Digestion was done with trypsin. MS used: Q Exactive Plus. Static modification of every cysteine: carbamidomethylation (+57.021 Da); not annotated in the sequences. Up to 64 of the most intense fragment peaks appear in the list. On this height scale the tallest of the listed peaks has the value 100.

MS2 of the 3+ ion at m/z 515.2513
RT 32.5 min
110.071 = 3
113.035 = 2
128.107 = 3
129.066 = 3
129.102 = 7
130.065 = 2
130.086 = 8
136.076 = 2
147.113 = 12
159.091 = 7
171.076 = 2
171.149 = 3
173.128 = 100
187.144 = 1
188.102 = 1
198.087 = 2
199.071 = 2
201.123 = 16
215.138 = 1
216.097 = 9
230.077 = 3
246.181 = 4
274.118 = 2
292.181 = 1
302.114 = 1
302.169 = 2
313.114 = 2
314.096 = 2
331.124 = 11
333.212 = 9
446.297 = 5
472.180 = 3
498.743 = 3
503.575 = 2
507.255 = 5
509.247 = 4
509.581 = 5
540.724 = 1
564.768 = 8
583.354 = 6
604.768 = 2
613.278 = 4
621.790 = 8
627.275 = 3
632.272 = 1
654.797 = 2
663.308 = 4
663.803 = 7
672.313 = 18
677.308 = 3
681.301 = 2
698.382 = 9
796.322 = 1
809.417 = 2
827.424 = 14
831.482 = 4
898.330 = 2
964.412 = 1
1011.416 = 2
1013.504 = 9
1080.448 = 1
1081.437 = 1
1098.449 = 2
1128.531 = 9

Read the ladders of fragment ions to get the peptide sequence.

For precursor m/z 515.2513 and charge 3+: neutral mass 1542.732 Da.

The y-ion series, read from the C-terminus, with a start of 19.018 (water plus a proton):
y1 147.113: +128.095 = K
y2 246.181: +99.068 = V
y3 333.212: +87.031 = S
y4 446.297: +113.085 = L/I
y5 583.354: +137.057 = H
y6 698.382: +115.028 = D
y7 827.424: +129.042 = E
y8 1013.504: +186.080 = W
y9 1128.531: +115.027 = D
The last y ion falls 415.21 short of MH+, which corresponds to an open gap

b series, N-terminal end first, starting from the mass of a proton (1.007):
b2 201.123: +200.116 = a gap, perhaps L/I + S, or T + V
b3 302.169: +101.046 = T
b? 1098.449: +796.280 = an open gap

Given the precursor mass, the b ion at 302.169 and the y ion at 1128.531 break bonds that are 114.05 apart: N

These steps get as far as {200.116}TNDWEDHLSVK, leaving the gaps open. L = Leu or Ile.

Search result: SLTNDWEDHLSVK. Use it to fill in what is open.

200.116 Da is SL, whose residues add up to 200.116.
The peptide's calculated mass is 1542.731 Da.

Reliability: almost certain
Peak identities: {"110.071": "immonium H", "129.102": "y1-H2O", "130.086": "y1-NH3", "147.113": "y1", "159.091": "immonium W", "173.128": "a2", "188.102": "internal TN-CO", "198.087": "internal TN-H2O", "201.123": "b2", "215.138": "y4-NH3(2+)", "216.097": "internal TN", "230.077": "internal ND", "246.181": "y2", "274.118": "internal DW-CO", "292.181": "y5(2+)", "302.114": "internal DW", "302.169": "b3", "313.114": "internal TND-H2O", "331.124": "internal TND", "333.212": "y3", "446.297": "y4", "498.743": "y8-NH3(2+)", "507.255": "y8(2+)", "509.247": "p-H2O(3+)", "509.581": "p-H2O(3+) 13C", "540.724": "b9-H2O(2+)", "564.768": "y9(2+)", "583.354": "y5", "613.278": "y10-NH3(2+)", "621.790": "y10(2+)", "663.308": "y11-H2O(2+)", "663.803": "y11-NH3(2+)", "672.313": "y11(2+)", "698.382": "y6", "809.417": "y7-H2O", "827.424": "y7", "1013.504": "y8", "1098.449": "b9", "1128.531": "y9"}